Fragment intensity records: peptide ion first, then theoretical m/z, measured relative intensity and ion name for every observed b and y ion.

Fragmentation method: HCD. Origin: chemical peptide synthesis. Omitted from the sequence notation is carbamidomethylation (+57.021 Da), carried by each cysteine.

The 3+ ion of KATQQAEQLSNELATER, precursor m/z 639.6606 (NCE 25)
[175.119,0.08] y1,[200.139,0.04] b2,
[279.156,0.05] b5++,[295.169,0.02] y5++,
[301.187,0.05] b3,[304.162,0.09] y2,
[314.674,0.08] b6++,[359.690,0.02] y6++,
[379.196,0.26] b7++,[405.209,0.42] y3,
[416.712,0.07] y7++,[429.246,0.07] b4,
[443.225,0.48] b8++,[460.228,0.09] y8++,
[476.246,1.00] y4,[499.767,0.34] b9++,
[516.770,0.08] y9++,[543.283,0.26] b10++,
[557.304,0.16] b5,[580.799,0.05] y10++,
[589.330,0.90] y5,[600.304,0.06] b11++,
[628.341,0.23] b6,[664.826,0.71] b12++,
[718.373,0.40] y6,[721.368,0.06] b13++,
[756.886,0.03] b14++,[757.384,0.40] b7,
[807.410,0.01] b15++,[832.416,0.62] y7,
[885.442,0.72] b8,[919.448,0.79] y8,
[998.527,0.25] b9,[1032.532,0.18] y9,
[1085.559,0.10] b10,[1160.591,0.04] y10,
[1199.601,0.02] b11,[1328.644,0.03] b12

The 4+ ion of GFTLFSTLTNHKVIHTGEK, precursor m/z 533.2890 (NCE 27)
[147.113,0.09] y1,[205.097,0.20] b2,
[286.145,0.03] y5++,[306.145,0.24] b3,
[333.177,0.02] y3,[421.898,0.05] y11+++,
[434.225,0.09] y4,[456.269,0.03] y8++,
[459.593,0.02] y12+++,[493.276,0.07] y13+++,
[522.286,0.27] y14+++,[524.799,0.14] y9++,
[571.309,0.77] y15+++,[581.820,0.09] y10++,
[609.004,0.15] y16+++,[632.344,0.32] y11++,
[642.686,0.10] y17+++,[662.014,0.02] b18+++,
[674.356,0.03] b12++,[684.367,0.05] y6,
[688.886,0.27] y12++,[739.410,0.42] y13++,
[782.926,0.95] y14++,[783.436,0.68] y7,
[856.460,1.00] y15++,[911.531,0.03] y8,
[913.002,0.02] y16++

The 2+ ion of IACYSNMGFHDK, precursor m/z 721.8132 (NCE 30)
[147.113,0.09] y1,[185.128,0.33] b2,
[262.140,0.16] y2,[345.159,0.55] b3,
[399.199,0.31] y3,[468.206,0.02] y8++,
[508.222,0.02] b4,[546.267,0.09] y4,
[549.737,0.07] y9++,[603.289,0.40] y5,
[629.753,0.87] y10++,[665.271,0.44] y11++,
[709.297,0.01] b6,[734.329,0.23] y6,
[840.338,0.02] b7,[848.372,0.30] y7,
[935.404,1.00] y8,[1098.467,0.93] y9,
[1181.487,0.05] b10,[1258.498,0.51] y10,
[1296.514,0.02] b11,[1329.535,0.18] y11

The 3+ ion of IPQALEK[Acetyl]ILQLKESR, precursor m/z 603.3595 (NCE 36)
[175.119,0.08] y1,[211.144,0.08] b2,
[260.148,0.01] y4++,[262.151,0.44] y2,
[316.690,0.05] y5++,[339.203,0.04] b3,
[380.719,0.03] y6++,[391.194,0.26] y3,
[410.240,0.18] b4,[411.740,0.05] b7++,
[437.261,0.14] y7++,[493.803,0.08] y8++,
[519.289,0.48] y4,[523.324,0.04] b5,
[578.856,0.27] y9++,[632.373,0.65] y5,
[643.377,0.26] y10++,[652.366,0.07] b6,
[699.919,0.28] y11++,[735.438,0.57] y12++,
[760.431,0.73] y6,[799.467,0.19] y13++,
[822.472,0.28] b7,[847.994,0.12] y14++,
[873.515,1.00] y7,[935.556,0.08] b8,
[986.599,0.47] y8,[1156.705,0.26] y9,
[1285.747,0.21] y10,[1398.832,0.09] y11,
[1469.869,0.06] y12

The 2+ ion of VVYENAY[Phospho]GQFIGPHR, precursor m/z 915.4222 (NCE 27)
[175.119,0.10] y1,[199.144,0.20] b2,
[312.178,0.02] y2,[362.207,0.13] b3,
[409.231,0.19] y3,[466.252,0.92] y4,
[491.250,0.10] b4,[577.761,0.01] y9++,
[579.336,0.21] y5,[605.293,0.07] b5,
[613.279,0.02] y10++,[670.301,0.22] y11++,
[676.330,0.12] b6,[734.822,0.20] y12++,
[816.354,1.00] y13++,[854.463,0.08] y7,
[865.888,0.14] y14++,[911.485,0.49] y8,
[919.360,0.11] b7,[976.381,0.03] b8,
[1104.440,0.07] b9,[1154.514,0.36] y9,
[1225.551,0.26] y10,[1251.508,0.08] b10,
[1339.594,0.28] y11,[1364.592,0.07] b11,
[1421.614,0.02] b12,[1468.637,0.08] y12,
[1631.700,0.06] y13,[1655.725,0.02] b14

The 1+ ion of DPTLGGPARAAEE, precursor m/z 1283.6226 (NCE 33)
[743.368,0.01] y7,[800.390,0.01] y8,
[857.411,0.01] y9,[865.453,0.01] b9,
[970.495,0.01] y10,[1071.543,0.02] y11,
[1136.569,0.02] b12,[1168.596,1.00] y12